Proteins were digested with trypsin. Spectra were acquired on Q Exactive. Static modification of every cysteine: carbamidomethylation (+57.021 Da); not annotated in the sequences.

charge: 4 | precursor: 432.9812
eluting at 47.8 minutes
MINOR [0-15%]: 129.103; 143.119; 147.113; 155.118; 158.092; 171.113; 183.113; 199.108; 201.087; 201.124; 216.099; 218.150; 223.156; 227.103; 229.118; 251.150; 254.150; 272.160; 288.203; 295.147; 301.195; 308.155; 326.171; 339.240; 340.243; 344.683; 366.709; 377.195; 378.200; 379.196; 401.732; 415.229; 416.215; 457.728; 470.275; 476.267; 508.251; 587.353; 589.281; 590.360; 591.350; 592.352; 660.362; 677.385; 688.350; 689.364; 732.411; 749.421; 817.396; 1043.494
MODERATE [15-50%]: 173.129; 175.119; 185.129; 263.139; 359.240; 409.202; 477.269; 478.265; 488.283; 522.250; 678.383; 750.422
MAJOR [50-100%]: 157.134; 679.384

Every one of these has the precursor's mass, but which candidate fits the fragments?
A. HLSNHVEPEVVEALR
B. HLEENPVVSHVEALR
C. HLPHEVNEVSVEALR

The answer is A. Totals of matched b and y ions: 15 for A, 6 for B and 6 for C.

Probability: 0.99
Matched peaks:
| m/z | ion |
|---|---|
| 158.092 | y1-NH3 |
| 175.119 | y1 |
| 223.156 | a2 |
| 251.150 | b2 |
| 288.203 | y2 |
| 295.147 | b5(2+) |
| 326.171 | int(VEP) |
| 344.683 | b6(2+) |
| 359.240 | y3 |
| 409.202 | b7(2+) |
| 457.728 | b8(2+) |
| 470.275 | y4-H2O |
| 488.283 | y4 |
| 522.250 | b9(2+) |
| 587.353 | y5 |
| 589.281 | b5 |
| 660.362 | a6 |
| 688.350 | b6 |
| 817.396 | b7 |
| 1043.494 | b9 |